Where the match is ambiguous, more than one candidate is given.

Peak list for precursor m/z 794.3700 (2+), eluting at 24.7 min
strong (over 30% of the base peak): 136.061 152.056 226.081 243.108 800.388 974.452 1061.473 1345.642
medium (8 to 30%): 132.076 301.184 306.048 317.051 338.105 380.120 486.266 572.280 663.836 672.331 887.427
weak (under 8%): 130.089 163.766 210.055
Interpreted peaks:
  301.184 y3
  486.266 y5
  672.331 y7
  800.388 y9
  887.427 y10
  974.452 y11
  1061.473 y12
  1345.642 y16
  243.108 b2
  130.089 y1-NH3
  226.081 b2-NH3
Best hit: NQGGGLSSSGAGEGQGPK, probability 90%
Formula: C62H102N22O27; Precursor mass error: -1.9 ppm; Matched intensity: 67%; Backbone bonds with an ion: 8 of 17; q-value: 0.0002; From protein: Bifunctional glutamate/proline--tRNA ligase (EPRS1, P07814); Neutral mass: 1586.725 Da; Order not fixed by the main ion series: N1-Q2, G3-L6, G10-A11, G12-E13, G14-Q15, G16-K18

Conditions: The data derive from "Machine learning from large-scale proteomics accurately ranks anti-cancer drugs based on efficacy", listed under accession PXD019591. Sample: Homo sapiens. Conditions of this sample: material: cancer cell line. The proteins underwent trypsin digestion. Acquisition was done on Q Exactive Plus.